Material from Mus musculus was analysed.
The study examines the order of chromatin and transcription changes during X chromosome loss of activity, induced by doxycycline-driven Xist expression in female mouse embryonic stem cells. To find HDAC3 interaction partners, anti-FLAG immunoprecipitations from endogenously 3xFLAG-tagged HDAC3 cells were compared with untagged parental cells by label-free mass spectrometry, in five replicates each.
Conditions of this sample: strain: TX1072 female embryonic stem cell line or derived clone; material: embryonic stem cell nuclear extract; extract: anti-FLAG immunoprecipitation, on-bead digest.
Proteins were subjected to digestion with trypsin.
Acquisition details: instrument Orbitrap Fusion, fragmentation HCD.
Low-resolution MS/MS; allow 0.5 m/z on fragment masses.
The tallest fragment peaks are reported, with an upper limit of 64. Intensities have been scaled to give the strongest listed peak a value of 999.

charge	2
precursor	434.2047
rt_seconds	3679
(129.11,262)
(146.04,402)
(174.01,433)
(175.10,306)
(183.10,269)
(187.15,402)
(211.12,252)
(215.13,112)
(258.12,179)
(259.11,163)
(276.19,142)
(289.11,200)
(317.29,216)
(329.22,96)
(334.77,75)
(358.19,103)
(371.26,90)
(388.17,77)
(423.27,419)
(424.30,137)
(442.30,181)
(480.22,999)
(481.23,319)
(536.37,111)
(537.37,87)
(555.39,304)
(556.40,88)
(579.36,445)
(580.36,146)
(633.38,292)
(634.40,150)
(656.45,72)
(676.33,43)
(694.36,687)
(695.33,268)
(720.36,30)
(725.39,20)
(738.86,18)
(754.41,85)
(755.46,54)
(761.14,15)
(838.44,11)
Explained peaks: 276.19: y2 +TR | 423.27: y3 +F | 480.22: y4 +G | 579.36: y5 +V | 694.36: y6 +D | 174.01: b1 +[Acetyl]-M | 289.11: b2 +D | 388.17: b3 +V | 258.12: y2-H2O | 676.33: y6-H2O | 146.04: a1 | 424.30: y3 iso1 | 481.23: y4 iso1 | 580.36: y5 iso1 | 695.33: y6 iso1
Plausible peptides: {"[Acetyl]-MDVGFTR": 0.99}
Mods: acetylation on the N-terminus; Cleavages seen: 5 of 6; Observed mass: 866.395 Da; Residues whose order the peaks leave open: T6-R7